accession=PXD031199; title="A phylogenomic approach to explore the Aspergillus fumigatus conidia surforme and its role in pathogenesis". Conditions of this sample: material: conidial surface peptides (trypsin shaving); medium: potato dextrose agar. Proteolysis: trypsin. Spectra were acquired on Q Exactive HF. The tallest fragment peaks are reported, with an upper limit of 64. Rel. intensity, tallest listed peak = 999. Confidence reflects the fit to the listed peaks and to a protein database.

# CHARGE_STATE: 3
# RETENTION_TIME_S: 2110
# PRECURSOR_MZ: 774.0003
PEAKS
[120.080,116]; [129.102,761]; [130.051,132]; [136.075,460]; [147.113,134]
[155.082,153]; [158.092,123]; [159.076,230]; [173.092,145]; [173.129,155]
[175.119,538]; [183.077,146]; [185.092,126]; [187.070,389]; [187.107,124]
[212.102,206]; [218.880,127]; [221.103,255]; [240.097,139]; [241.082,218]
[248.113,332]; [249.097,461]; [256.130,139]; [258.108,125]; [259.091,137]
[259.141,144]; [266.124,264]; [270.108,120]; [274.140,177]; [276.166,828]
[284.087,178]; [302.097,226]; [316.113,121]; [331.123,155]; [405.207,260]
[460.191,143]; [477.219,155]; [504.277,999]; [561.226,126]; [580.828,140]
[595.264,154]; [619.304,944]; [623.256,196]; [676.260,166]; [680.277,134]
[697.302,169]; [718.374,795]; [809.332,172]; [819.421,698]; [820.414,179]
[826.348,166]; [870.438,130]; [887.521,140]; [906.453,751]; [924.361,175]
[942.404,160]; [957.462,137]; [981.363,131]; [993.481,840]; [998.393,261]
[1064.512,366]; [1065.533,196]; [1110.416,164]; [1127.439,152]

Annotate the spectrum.
175.119: y1
276.166: y2
405.207: y3
504.277: y4
619.304: y5
718.374: y6
819.421: y7
906.453: y8
993.481: y9
1064.512: y10
266.124: b2
477.219: b4
697.302: b6
826.348: b7
998.393: b9
1127.439: b10
158.092: y1-NH3
259.141: y2-NH3
248.113: b2-H2O
249.097: b2-NH3
460.191: b4-NH3
623.256: b5-NH3
680.277: b6-NH3
981.363: b9-NH3
1110.416: b10-NH3
159.076: internal AS
187.070: internal GE
212.102: internal PN
241.082: internal EE-H2O
259.091: internal EE
284.087: internal GED-H2O
302.097: internal GED
316.113: internal GEE
561.226: internal PNYGE
676.260: internal PNYGED
136.075: Imm-Y

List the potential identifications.
1) QHPNYGEDGEEASSTVDVETR - very high, 99%

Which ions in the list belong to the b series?
b2, b4, b6, b7, b9 and b10.

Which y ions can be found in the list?
y1, y2, y3, y4, y5, y6, y7, y8, y9 and y10.

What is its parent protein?
Sphingolipid long chain base-responsive protein PIL1 (ALT_0710, A0AAN4T750, Aspergillus lentulus), residues 313 to 333.